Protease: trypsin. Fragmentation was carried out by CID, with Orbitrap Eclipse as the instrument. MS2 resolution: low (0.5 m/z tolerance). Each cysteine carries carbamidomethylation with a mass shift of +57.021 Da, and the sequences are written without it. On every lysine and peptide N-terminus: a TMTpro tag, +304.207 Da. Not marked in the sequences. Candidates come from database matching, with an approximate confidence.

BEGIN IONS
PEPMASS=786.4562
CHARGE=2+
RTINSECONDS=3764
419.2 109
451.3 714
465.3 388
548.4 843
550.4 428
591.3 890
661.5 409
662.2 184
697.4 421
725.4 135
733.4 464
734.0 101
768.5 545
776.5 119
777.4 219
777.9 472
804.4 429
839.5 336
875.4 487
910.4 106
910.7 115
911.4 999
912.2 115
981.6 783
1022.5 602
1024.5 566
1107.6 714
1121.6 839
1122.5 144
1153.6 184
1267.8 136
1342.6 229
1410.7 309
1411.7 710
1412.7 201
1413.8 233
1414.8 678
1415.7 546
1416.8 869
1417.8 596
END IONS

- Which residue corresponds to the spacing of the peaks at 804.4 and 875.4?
  Gap of 71.0 observed, consistent with residue mass 71.0 for alanine (A).

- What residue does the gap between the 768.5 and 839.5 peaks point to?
  A residue mass of 71.0, that of alanine (A), matches the observed gap of 71.0.

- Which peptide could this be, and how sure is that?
  - NGDAAAAFVK (99%)

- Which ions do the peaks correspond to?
  451.3 (y1), 550.4 (y2), 697.4 (y3), 768.5 (y4), 839.5 (y5), 910.7 (y6), 981.6 (y7), 1153.6 (y9), 419.2 (b1), 591.3 (b3), 733.4 (b5), 804.4 (b6), 875.4 (b7), 1022.5 (b8), 1121.6 (b9), 776.5 (a6), 777.4 (p-18^2), 1122.5 (b9 iso1)

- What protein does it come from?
  Molybdenum ABC transporter, periplasmic molybdenum-binding protein ModA (KY5_2512c, A0A291Q6W7), residues 237 to 246.

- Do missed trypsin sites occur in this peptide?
  None present.

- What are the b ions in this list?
  b1, b3, b5, b6, b7, b8 and b9.